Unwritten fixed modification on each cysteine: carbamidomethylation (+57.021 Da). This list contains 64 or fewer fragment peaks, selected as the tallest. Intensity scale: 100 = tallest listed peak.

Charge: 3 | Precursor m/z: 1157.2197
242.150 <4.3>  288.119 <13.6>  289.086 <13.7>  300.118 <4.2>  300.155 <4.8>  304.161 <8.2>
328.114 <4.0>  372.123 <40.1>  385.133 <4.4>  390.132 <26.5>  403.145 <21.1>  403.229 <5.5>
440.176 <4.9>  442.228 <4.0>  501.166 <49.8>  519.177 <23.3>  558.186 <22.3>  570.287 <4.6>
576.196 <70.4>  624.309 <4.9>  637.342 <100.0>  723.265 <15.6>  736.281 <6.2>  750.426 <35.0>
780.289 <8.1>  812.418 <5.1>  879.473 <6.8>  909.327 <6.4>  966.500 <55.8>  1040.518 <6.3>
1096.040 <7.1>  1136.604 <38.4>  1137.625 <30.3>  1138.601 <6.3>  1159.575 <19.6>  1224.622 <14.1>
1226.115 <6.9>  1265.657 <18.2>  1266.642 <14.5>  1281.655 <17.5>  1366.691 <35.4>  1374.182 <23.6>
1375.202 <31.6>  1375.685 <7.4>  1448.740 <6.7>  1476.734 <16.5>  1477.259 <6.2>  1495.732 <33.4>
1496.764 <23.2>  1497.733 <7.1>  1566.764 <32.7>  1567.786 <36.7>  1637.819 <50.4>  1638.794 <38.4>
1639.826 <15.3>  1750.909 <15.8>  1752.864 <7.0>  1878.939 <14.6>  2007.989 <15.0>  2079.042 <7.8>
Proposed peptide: [Acetyl]-MDTEGFGELLQQAEQLAAETEGISELPHVER, 99%
Modifications: acetylation on the N-terminus | Elemental formula: C148H233N39O55S | Precursor mass error: +0.5 ppm | Explained intensity: 73% | Cleavages seen: 24 of 30 | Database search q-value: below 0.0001 | Taxon: Homo sapiens
Assignments: 242.150 [int LQ], 288.119 [int TEG], 289.086 [b2], 300.155 [int GEL], 304.161 [y2], 372.123 [b3-H2O], 390.132 [b3], 403.145 [int DTEG], 403.229 [y3], 442.228 [int AEQL], 501.166 [b4-H2O], 519.177 [b4], 558.186 [b5-H2O], 576.196 [b5], 637.342 [y5], 723.265 [b6], 750.426 [y6], 780.289 [b7], 879.473 [y7], 909.327 [b8], 966.500 [y8], 1136.604 [y10], 1159.575 [y21-NH3²⁺], 1224.622 [y22²⁺], 1265.657 [y11], 1366.691 [y12], 1374.182 [y25²⁺], 1495.732 [y13], 1566.764 [y14], 1637.819 [y15], 1750.909 [y16], 1878.939 [y17], 2007.989 [y18], 2079.042 [y19]

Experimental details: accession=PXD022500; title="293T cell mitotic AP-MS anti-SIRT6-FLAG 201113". Sample: Homo sapiens. The study asks how SIRT6 and the anaphase-promoting complex (APC/C) regulate each other during mitosis. HEK293T cells stably expressing FLAG-tagged SIRT6 or an empty vector were arrested in mitosis with paclitaxel, and anti-FLAG immunoprecipitates were analysed by affinity purification mass spectrometry to find SIRT6 interaction partners. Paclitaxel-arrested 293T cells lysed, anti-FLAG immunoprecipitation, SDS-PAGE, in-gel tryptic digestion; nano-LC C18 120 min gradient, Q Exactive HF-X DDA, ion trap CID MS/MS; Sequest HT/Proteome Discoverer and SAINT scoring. The sample: strain: HEK293T; material: cells; treatment: paclitaxel (mitotic arrest); time: mitosis; medium: DMEM with 10% fetal bovine serum; extract: anti-FLAG immunoprecipitation, in-gel digest. The protease used was trypsin. Fragmentation: HCD.